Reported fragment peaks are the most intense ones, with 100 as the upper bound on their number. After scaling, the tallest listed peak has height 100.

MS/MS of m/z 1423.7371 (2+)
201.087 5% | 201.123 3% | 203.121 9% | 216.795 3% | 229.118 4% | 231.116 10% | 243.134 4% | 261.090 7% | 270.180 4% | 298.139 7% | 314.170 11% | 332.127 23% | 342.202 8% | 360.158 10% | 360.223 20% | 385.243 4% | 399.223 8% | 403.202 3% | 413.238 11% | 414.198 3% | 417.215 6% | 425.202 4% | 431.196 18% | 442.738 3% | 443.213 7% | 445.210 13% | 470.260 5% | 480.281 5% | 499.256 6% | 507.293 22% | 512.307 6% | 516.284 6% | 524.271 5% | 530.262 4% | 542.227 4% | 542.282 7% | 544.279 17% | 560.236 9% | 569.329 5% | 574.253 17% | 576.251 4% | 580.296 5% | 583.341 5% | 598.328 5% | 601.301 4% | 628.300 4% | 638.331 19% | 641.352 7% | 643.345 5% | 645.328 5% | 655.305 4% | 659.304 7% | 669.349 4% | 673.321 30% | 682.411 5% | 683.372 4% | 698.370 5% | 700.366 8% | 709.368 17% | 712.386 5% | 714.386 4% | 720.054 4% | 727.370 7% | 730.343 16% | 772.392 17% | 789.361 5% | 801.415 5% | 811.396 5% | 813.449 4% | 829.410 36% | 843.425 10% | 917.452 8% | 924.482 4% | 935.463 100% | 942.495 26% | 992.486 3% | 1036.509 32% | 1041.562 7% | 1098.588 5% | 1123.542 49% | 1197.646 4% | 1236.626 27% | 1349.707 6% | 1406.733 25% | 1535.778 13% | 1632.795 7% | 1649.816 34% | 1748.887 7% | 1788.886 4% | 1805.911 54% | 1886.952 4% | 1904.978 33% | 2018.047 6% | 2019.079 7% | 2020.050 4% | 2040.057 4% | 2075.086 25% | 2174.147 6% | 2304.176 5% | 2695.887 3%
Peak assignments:
201.087  internal-EA
201.123  internal-LS
203.121  a2
229.118  internal-EV
231.116  b2
243.134  internal-LE
261.090  internal-ME
270.180  internal-VGI
298.139  internal-PEA
314.170  internal-EAL
332.127  internal-MEA
342.202  internal-LEV
360.158  b3
360.223  y4
399.223  internal-LEVG
403.202  a4
413.238  internal-ALEV
414.198  internal-NEGL
431.196  b4
443.213  internal-EALE
445.210  internal-MEAL
507.293  y5
516.284  a5
544.279  b5
576.251  internal-PEAMF
638.331  y6
645.328  a6
655.305  b6-H2O
673.321  b6
709.368  y7
772.392  b7
801.415  a8
811.396  b8-H2O
829.410  b8
917.452  y9-H2O
924.482  b9-H2O
935.463  y9
942.495  b9
1036.509  y10
1041.562  b10
1098.588  b11
1123.542  y11
1197.646  b12
1236.626  y12
1349.707  y13
1406.733  y14
1535.778  y15
1632.795  y16-NH3
1649.816  y16
1748.887  y17
1788.886  y18-NH3
1805.911  y18
1886.952  y19-H2O
1904.978  y19
2018.047  y20
2075.086  y21
2174.147  y22
Likeliest peptide: VMEALEVGIVGVNEGLLSTPEAMFGGVK, 99%
Modifications: none
Elemental formula: C126H208N30O40S2
Calculated mass: 2845.4606 Da
Precursor mass error: -0.3 ppm
Intensity explained: 78%
Bonds covered: 22 of 27

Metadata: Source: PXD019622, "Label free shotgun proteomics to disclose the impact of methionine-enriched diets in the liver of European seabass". Species of origin: Dicentrarchus labrax. Conditions of this sample: material: liver; time: 85 days of feeding. For digestion, trypsin was used. Recorded on Q Exactive.